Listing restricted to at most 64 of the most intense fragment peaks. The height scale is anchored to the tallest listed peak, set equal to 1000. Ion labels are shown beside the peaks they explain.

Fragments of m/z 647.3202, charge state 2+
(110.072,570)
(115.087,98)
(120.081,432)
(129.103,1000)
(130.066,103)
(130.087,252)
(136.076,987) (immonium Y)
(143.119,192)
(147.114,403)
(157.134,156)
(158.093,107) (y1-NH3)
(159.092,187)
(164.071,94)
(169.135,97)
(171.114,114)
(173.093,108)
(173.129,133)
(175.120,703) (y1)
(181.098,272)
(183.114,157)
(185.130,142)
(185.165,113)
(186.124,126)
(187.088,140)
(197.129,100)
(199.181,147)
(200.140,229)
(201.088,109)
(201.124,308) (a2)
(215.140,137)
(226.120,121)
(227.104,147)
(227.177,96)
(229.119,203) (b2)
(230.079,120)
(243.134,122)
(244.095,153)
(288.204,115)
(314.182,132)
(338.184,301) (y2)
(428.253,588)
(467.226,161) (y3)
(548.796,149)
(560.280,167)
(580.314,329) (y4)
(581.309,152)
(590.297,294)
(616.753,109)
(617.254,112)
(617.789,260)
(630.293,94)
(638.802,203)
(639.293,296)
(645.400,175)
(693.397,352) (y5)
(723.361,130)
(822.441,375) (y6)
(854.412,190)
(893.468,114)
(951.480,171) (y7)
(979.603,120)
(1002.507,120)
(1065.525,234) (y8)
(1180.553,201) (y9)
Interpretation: LDNEEIIEYR
Confidence: firm
Not ruled out: n/a
Modified residues: none
Chemical formula: C56H88N14O21
Calculated mass: 1292.6248 Da
Error: +0.8 ppm
Intensity explained: 31%
Backbone bonds with an ion: 9 of 9
Neutral mass: 1292.626 Da

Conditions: Digested with trypsin. Ions fragmented via HCD.